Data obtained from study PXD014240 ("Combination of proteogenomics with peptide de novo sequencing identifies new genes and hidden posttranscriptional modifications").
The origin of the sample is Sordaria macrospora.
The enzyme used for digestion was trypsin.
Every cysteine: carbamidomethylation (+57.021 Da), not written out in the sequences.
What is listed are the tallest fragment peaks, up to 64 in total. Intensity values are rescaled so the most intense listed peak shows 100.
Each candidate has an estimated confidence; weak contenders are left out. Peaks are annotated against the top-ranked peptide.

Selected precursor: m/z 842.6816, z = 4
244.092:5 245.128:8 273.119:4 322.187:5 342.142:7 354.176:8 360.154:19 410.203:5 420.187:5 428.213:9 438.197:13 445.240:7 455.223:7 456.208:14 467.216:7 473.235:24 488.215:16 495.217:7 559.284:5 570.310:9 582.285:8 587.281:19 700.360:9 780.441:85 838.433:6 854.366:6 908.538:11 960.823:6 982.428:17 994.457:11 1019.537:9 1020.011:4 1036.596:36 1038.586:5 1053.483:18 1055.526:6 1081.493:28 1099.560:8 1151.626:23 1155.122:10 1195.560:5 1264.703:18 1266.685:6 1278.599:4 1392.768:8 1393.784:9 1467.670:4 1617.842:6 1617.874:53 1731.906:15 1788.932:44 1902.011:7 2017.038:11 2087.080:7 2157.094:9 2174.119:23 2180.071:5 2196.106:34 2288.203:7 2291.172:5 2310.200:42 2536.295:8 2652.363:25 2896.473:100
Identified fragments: int(DQ) at 244.092, int(PF) at 245.128, int(SAN) at 273.119, y2 at 322.187, b4-18 at 342.142, int(PQQ) at 354.176, b4 at 360.154, a5 at 445.240, b5-18 at 455.223, b5-17 at 456.208, b5 at 473.235, y4 at 570.310, int(PQQLD) at 582.285, y6 at 780.441, precursor-17(4+) at 838.433, b8 at 854.366, y7 at 908.538, b9 at 982.428, y8 at 1036.596, b10 at 1081.493, y9 at 1151.626, y10 at 1264.703, y11 at 1392.768, y13 at 1617.874, y14 at 1731.906, y15 at 1788.932, y16 at 1902.011, y18 at 2087.080, y19-17 at 2157.094, y19 at 2174.119
Peptide: GTSNLPFDQVISANIGNPQQLDQKPITFFR and a sodium ion in place of a proton (+21.982 Da), position not fixed by the fragments, probability 90%
Organism: Sordaria macrospora; Neutral mass: 3366.697 Da